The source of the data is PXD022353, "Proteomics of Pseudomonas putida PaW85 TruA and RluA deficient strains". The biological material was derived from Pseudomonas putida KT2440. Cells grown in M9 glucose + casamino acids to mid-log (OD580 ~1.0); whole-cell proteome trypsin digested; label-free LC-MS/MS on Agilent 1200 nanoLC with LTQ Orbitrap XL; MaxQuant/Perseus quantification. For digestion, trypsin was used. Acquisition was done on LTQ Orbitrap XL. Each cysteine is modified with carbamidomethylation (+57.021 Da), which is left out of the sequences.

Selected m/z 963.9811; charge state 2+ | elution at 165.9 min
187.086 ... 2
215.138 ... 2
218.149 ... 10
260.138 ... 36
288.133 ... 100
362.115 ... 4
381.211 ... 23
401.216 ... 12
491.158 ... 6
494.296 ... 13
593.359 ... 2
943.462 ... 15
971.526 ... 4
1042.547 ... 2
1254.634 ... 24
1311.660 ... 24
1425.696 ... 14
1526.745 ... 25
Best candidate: TWITNGPDANTYVIYAK (confident)
Modifications: none; Monoisotopic mass: 1925.9523 Da; Error: -2.4 ppm; Explained intensity: 92%; Cleavages seen: 11 of 16; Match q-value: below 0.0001; Protein match: Isovaleryl-CoA dehydrogenase, mitochondrial (ivd, Q88FM5); Location: 160-176; Species: Pseudomonas putida; Precursor neutral mass: 1925.948 Da; Order not fixed by the main ion series: T1-W2, P7-D8, N10-Y12, A16-K17
Fragment annotation:
* 215.14 = IT internal
* 218.15 = y2
* 260.14 = a2
* 288.13 = b2
* 381.21 = y3
* 401.22 = b3
* 494.30 = y4
* 593.36 = y5
* 971.53 = y8
* 1042.55 = y9
* 1254.63 = y11
* 1311.66 = y12
* 1425.70 = y13
* 1526.75 = y14